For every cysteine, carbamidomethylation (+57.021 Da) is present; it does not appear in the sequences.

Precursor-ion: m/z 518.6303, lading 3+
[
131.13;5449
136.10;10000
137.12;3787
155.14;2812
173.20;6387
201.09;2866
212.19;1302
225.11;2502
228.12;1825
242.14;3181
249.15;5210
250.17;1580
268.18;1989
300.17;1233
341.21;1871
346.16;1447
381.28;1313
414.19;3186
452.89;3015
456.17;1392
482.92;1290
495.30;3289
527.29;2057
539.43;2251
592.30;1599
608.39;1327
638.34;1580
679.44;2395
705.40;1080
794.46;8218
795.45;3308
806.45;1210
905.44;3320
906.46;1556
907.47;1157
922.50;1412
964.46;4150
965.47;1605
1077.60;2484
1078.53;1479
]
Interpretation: LYSILGTTLK[+8.0142]DEGK[+8.0142]
Estimated confidence: near certain, 98%
Modified residues: a heavy SILAC label on K10 and a heavy SILAC label on K14
Precursor error: +0.5 ppm
Explained intensity: 38%
Species: Homo sapiens
Precursor neutral mass: 1552.869 Da
Stretches of unproven order: L1-I4, G6-T7
Peak labels:
m/z 136.10: immonium Y
m/z 249.15: a2
m/z 964.46: y9
m/z 155.14: y1
m/z 1077.60: y10
m/z 539.43: y10++
m/z 341.21: y3
m/z 965.47: y9 isotope
m/z 592.30: y5
m/z 1078.53: y10 isotope
m/z 346.16: b3-H2O
m/z 456.17: y4
m/z 212.19: y2
m/z 482.92: y9++
m/z 806.45: y7
m/z 705.40: y6

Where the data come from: Organism: Homo sapiens. Acquisition instrument: Orbitrap Fusion. MS2 resolution: low (0.5 m/z tolerance).